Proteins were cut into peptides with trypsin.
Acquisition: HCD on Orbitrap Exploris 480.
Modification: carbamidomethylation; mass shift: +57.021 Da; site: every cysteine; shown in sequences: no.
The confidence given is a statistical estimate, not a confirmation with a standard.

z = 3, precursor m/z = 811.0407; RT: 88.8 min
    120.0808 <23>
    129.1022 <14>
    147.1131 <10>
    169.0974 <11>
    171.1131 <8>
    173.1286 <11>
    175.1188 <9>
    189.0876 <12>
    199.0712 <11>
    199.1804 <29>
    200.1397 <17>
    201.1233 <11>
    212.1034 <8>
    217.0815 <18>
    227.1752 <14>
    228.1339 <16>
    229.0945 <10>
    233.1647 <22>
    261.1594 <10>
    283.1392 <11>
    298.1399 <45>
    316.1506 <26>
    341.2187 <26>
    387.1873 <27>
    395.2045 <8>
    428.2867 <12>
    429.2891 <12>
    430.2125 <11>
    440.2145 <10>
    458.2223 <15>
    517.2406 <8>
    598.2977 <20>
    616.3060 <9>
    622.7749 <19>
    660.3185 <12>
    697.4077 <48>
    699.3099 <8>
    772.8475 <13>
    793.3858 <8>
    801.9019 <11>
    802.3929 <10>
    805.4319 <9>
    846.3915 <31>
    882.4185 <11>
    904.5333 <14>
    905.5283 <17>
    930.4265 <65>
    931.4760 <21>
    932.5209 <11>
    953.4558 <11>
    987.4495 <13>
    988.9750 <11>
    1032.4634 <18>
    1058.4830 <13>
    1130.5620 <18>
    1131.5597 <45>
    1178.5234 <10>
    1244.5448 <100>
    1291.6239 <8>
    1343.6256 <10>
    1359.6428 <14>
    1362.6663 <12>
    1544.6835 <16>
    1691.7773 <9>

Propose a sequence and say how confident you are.
DTVAANPAFGGSVPDGEWHQYGR (almost certain, 99%)

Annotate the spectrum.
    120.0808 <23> [imm(F)]
    129.1022 <14> [?]
    147.1131 <10> [?]
    169.0974 <11> [int PA]
    171.1131 <8> [int VA]
    173.1286 <11> [int TV-28]
    175.1188 <9> [y1]
    189.0876 <12> [a2]
    199.0712 <11> [b2-18]
    199.1804 <29> [?]
    200.1397 <17> [?]
    201.1233 <11> [int TV]
    212.1034 <8> [int NP]
    217.0815 <18> [b2]
    227.1752 <14> [?]
    228.1339 <16> [?]
    229.0945 <10> [?]
    233.1647 <22> [?]
    261.1594 <10> [?]
    283.1392 <11> [int ANP]
    298.1399 <45> [b3-18]
    316.1506 <26> [b3]
    341.2187 <26> [?]
    387.1873 <27> [b4]
    395.2045 <8> [y3]
    428.2867 <12> [?]
    429.2891 <12> [?]
    430.2125 <11> [?]
    440.2145 <10> [b5-18]
    458.2223 <15> [b5]
    517.2406 <8> [int PAFGGS]
    598.2977 <20> [?]
    616.3060 <9> [?]
    622.7749 <19> [y10^2]
    660.3185 <12> [y5]
    697.4077 <48> [?]
    699.3099 <8> [?]
    772.8475 <13> [y14^2]
    793.3858 <8> [?]
    801.9019 <11> [?]
    802.3929 <10> [?]
    805.4319 <9> [?]
    846.3915 <31> [y6]
    882.4185 <11> [?]
    904.5333 <14> [?]
    905.5283 <17> [?]
    930.4265 <65> [y17^2]
    931.4760 <21> [?]
    932.5209 <11> [?]
    953.4558 <11> [?]
    987.4495 <13> [y18^2]
    988.9750 <11> [?]
    1032.4634 <18> [y8]
    1058.4830 <13> [y20^2]
    1130.5620 <18> [?]
    1131.5597 <45> [?]
    1178.5234 <10> [?]
    1244.5448 <100> [y10]
    1291.6239 <8> [?]
    1343.6256 <10> [?]
    1359.6428 <14> [?]
    1362.6663 <12> [?]
    1544.6835 <16> [y14]
    1691.7773 <9> [?]

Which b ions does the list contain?
b2, b3, b4 and b5.